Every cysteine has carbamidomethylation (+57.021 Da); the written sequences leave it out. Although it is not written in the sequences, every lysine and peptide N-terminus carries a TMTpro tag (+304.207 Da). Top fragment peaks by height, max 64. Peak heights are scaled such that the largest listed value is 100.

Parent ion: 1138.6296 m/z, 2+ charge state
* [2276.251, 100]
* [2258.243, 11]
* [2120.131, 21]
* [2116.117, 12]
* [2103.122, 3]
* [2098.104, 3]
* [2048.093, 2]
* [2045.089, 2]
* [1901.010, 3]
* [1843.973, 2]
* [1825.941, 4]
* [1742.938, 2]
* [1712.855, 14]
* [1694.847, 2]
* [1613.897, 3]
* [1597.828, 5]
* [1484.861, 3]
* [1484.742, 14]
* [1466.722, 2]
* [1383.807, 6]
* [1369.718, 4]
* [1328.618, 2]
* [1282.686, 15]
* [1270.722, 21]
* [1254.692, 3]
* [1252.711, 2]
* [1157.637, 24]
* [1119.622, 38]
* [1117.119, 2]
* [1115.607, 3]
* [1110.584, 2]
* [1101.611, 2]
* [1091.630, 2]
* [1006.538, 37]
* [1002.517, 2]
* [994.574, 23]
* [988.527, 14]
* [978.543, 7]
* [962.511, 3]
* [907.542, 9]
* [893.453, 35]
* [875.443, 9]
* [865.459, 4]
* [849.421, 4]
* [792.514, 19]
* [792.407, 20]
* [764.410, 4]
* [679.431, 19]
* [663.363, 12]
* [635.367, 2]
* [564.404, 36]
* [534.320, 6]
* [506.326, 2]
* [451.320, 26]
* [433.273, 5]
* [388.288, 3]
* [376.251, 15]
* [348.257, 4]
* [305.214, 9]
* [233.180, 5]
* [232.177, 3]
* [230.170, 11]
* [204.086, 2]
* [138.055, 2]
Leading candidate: AGTEETILYSDIDLK
Estimated confidence: 0.99
Matched intensity: 86% | Bonds covered: 14 of 14 | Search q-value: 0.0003 | Species: Rattus norvegicus | Observed mass: 2275.245 Da
Ions assigned:
y(1) 451.320
y(2) 564.404
y(3) 679.431
y(4) 792.514
y(5) 907.542
y(6) 994.574
y(7) 1157.637
y(8) 1270.722
y(9) 1383.807
y(10) 1484.861
y(11) 1613.897
y(12) 1742.938
y(13) 1843.973
y(14) 1901.010
b(1) 376.251
b(2) 433.273
b(3) 534.320
b(4) 663.363
b(5) 792.407
b(6) 893.453
b(7) 1006.538
b(8) 1119.622
b(9) 1282.686
b(10) 1369.718
b(11) 1484.742
b(12) 1597.828
b(13) 1712.855
b(14) 1825.941
y(8)-H2O 1252.711
b(6)-H2O 875.443
b(7)-H2O 988.527
b(8)-H2O 1101.611
b(11)-H2O 1466.722
b(13)-H2O 1694.847
a(1) 348.257
a(3) 506.326
a(4) 635.367
a(5) 764.410
a(6) 865.459
a(7) 978.543
a(8) 1091.630
a(9) 1254.692
precursor 2276.251
intact tag 305.214

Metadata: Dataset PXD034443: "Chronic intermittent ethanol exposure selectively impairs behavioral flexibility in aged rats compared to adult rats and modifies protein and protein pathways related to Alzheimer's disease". Sample source (organism): Rattus norvegicus. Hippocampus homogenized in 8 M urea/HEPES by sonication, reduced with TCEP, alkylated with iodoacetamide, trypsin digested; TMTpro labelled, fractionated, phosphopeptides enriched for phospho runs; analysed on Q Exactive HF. Proteolysis was carried out with trypsin. For these measurements the instrument was Q Exactive HF.